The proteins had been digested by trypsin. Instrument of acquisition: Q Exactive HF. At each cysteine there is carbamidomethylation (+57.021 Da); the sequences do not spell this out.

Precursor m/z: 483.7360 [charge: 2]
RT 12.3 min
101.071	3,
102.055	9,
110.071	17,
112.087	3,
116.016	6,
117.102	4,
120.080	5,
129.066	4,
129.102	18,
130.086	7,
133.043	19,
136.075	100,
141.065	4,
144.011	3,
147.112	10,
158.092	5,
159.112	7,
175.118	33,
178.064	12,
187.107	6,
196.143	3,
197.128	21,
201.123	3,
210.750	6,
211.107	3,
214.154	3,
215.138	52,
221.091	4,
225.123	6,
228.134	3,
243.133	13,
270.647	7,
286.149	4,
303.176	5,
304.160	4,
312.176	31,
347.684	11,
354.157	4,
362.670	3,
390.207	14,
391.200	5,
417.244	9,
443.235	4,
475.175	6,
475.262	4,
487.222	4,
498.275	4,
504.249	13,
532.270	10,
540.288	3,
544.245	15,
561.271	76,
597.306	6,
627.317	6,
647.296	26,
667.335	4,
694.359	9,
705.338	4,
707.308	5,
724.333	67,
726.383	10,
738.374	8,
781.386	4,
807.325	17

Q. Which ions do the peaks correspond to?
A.
175.118 → y1
303.176 → y2
390.207 → y3
504.249 → y4
561.271 → y5
724.333 → y6
362.670 → y6 2+
243.133 → b2
158.092 → y1-NH3
286.149 → y2-NH3
487.222 → y4-NH3
544.245 → y5-NH3
707.308 → y6-NH3
354.157 → y6-NH3 2+
225.123 → b2-H2O
102.055 → a1
215.138 → a2
221.091 → internal YG
101.071 → immonium Q
112.087 → immonium R-NH3
136.075 → immonium Y

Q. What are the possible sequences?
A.
1. ELYGNSQR 0.99